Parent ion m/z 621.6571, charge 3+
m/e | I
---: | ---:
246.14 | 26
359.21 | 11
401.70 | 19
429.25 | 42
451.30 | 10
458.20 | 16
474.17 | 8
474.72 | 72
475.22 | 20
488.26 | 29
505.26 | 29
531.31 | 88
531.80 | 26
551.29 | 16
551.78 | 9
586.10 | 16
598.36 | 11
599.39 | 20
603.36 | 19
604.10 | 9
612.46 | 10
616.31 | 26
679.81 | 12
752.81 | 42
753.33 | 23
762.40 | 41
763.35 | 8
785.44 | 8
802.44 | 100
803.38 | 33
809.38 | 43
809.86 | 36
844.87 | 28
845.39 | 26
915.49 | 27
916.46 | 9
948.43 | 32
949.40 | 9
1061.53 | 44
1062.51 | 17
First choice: (tmtpro)-AEPC(cam)WLWQELAR 99%
Modifications: a TMTpro tag on the N-terminus and carbamidomethylation on C4 | Calculated monoisotopic mass: 1861.9470 Da | Protein: Acetylornithine aminotransferase (KY5_0298c, A0A291Q1E7) | Location: 492-503 | Organism: Streptomyces formicae | Order not shown by the fragments: A1-E2, P3-C4
Matched peaks:
y6 802.44
b6^2+ 531.31
b5^2+ 474.72
b6 1061.53
b10^2+ 809.38
b9^2+ 752.81
b4 762.40
y6 isotope 803.38
b5 948.43
y4 488.26
b2 505.26
b11^2+ 844.87
y7 915.49
y2 246.14
y5 616.31
y5-NH3 599.39
y6^2+ 401.70
b6 isotope 1062.51
y8^2+ 551.29
y7^2+ 458.20
y5-H2O 598.36
y3 359.21
y7 isotope 916.46
b5 isotope 949.40
b4 isotope 763.35
y6-NH3 785.44

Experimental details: The sample derives from Streptomyces formicae. The sample: material: whole-cell biomass; medium: SFM agar; time: 5 days growth. The proteins were cleaved with trypsin. For these measurements the instrument was Orbitrap Eclipse and fragmentation was done by CID. Expect fragment mass errors of up to 0.5 m/z.